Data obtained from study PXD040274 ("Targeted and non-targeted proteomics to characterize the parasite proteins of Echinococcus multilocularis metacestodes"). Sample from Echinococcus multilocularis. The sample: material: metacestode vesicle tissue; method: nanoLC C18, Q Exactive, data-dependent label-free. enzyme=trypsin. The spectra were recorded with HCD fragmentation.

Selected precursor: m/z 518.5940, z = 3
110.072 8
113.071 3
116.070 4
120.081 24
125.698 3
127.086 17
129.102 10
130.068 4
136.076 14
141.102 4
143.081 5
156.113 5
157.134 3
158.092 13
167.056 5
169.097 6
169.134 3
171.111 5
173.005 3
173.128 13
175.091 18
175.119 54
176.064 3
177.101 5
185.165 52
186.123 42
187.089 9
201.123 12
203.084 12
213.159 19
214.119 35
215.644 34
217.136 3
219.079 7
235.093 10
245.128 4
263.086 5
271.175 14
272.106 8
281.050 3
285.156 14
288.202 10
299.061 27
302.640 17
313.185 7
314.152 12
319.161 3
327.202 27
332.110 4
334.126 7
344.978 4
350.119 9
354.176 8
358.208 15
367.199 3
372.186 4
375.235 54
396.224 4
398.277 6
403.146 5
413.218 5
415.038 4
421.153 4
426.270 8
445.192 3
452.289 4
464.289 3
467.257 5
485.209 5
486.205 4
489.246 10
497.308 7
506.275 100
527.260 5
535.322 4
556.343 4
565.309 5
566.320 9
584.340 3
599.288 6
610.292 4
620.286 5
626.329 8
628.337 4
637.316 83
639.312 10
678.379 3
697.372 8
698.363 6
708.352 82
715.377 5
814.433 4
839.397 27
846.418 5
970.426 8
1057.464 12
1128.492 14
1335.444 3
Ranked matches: {"LVNVASMMAMMSLR": 0.99}
PTMs: none; Formula: C64H116N18O18S4; Theoretical neutral mass: 1552.7598 Da; Error: +0.2 ppm; Explained intensity: 70%; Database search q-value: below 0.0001; Protein match: carbonyl reductase (NADPH) (EmuJ_000113500, A0A087VYH2); Location: 136-149; Taxon: Echinococcus multilocularis; Measured neutral mass: 1552.760 Da; Residues the ladder does not order: L1-V2
Explained peaks: {"y1-NH3": 158.092, "internal VA": 171.111, "internal SL-CO": 173.128, "internal MA-CO": 175.091, "y1": 175.119, "a2": 185.165, "internal VN-CO": 186.123, "internal SL": 201.123, "internal MA": 203.084, "b2": 213.159, "internal VN": 214.119, "internal SM": 219.079, "internal MM-CO": 235.093, "y4-NH3²⁺": 245.128, "internal MM": 263.086, "y2-NH3": 271.175, "internal NVA": 285.156, "y2": 288.202, "internal VNV": 313.185, "y5²⁺": 319.161, "b3": 327.202, "internal SMM-H2O": 332.110, "internal MMA": 334.126, "internal SMM": 350.119, "y3-NH3": 358.208, "internal NVAS": 372.186, "y3": 375.235, "a4": 398.277, "internal ASMM": 421.153, "b4": 426.270, "y4-NH3": 489.246, "b5": 497.308, "y4": 506.275, "a6": 556.343, "b6": 584.340, "y5-NH3": 620.286, "y5": 637.316, "b7-H2O": 697.372, "y6": 708.352, "b7": 715.377, "y7": 839.397, "b8": 846.418, "y8": 970.426, "y9": 1057.464, "y10": 1128.492}